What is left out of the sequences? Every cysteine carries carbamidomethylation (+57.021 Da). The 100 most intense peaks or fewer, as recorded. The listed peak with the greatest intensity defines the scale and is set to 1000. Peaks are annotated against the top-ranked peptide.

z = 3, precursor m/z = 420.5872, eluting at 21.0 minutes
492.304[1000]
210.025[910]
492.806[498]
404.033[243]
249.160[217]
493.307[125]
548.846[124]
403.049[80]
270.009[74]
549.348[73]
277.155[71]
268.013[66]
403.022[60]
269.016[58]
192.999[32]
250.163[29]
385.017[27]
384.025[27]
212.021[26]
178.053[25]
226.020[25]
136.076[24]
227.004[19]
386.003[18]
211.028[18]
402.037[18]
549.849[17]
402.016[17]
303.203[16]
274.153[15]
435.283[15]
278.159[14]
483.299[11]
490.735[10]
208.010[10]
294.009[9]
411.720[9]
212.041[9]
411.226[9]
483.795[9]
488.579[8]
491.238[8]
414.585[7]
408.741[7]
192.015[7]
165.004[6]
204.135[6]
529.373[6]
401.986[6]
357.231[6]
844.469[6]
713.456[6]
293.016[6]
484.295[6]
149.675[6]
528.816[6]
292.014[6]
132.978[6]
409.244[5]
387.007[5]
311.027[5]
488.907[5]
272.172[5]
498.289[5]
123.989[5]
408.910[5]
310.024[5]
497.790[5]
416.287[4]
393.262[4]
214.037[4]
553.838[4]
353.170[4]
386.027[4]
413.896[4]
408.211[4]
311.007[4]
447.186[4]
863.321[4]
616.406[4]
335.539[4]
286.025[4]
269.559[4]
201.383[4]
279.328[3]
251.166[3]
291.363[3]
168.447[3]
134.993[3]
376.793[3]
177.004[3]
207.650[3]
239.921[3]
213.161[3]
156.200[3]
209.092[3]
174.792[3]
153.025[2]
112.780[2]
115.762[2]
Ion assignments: 204.14 = y2, 303.20 = y3, 416.29 = y4, 529.37 = y5, 616.41 = y6, 713.46 = y7, 357.23 = y7^2, 435.28 = y8^2, 492.30 = y9^2, 548.85 = y10^2, 277.16 = b2, 274.15 = b4^2, 844.47 = b7, 528.82 = b9^2, 483.30 = y9-H2O^2, 249.16 = a2, 414.59 = p-H2O^3, 213.16 = internal-IV, 136.08 = imm Y, 250.16 = a2 isotope, 251.17 = a2 2nd isotope, 278.16 = b2 isotope, 492.81 = y9^2 isotope, 493.31 = y9^2 2nd isotope, 549.35 = y10^2 isotope, 549.85 = y10^2 2nd isotope
Putative peptide: YINRPSIIVGK
Reliability: 99%
Mods: none | Calculated mass: 1258.7398 Da | Matched intensity: 53% | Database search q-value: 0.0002 | Protein: Lipoate--protein ligase 1 (SAV1028, A0A0H3JR16) | Protein positions: 36-46 | Protein's organism: Staphylococcus aureus | Precursor neutral mass: 1258.740 Da

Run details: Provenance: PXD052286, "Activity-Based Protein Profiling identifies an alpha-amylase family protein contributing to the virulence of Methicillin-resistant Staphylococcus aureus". Sample origin: Staphylococcus aureus. Sample conditions: strain: USA300 JE2; material: cells; medium: tryptic soy agar with 100 mM MgCl2; time: 24 h growth; extract: streptavidin enrichment of probe-labelled proteins. Proteins were proteolysed with trypsin. Spectra were recorded on LTQ Orbitrap using CID fragmentation.